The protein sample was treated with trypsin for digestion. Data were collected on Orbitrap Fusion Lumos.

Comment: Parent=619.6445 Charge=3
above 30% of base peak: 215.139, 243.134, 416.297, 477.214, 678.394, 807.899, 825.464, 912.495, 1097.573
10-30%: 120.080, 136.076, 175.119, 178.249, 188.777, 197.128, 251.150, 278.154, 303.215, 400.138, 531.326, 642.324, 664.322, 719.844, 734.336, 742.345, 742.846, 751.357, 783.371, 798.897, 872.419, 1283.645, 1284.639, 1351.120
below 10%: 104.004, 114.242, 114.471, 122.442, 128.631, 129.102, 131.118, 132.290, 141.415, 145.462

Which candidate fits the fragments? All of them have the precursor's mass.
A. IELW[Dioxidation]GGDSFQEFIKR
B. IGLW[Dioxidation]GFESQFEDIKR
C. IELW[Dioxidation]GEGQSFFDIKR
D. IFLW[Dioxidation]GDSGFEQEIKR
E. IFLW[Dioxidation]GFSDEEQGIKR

IELW[Dioxidation]GEGQSFFDIKR, option C. Matching the b and y ions to the spectrum gives 9 for A, 5 for B, 14 for C, 6 for D and 6 for E.

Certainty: 90%
Explained peaks: 243.134 -> b2; 912.495 -> y7; 215.139 -> a2; 678.394 -> y5; 825.464 -> y6; 416.297 -> y3; 1097.573 -> y9; 807.899 -> y13^2; 531.326 -> y4; 120.080 -> Imm-F; 872.419 -> y14^2; 742.846 -> y12-17^2; 175.119 -> y1; 1284.639 -> y11 13C; 642.324 -> y11^2; 751.357 -> y12^2; 1283.645 -> y11; 303.215 -> y2; 742.345 -> b6-18; 798.897 -> y13-18^2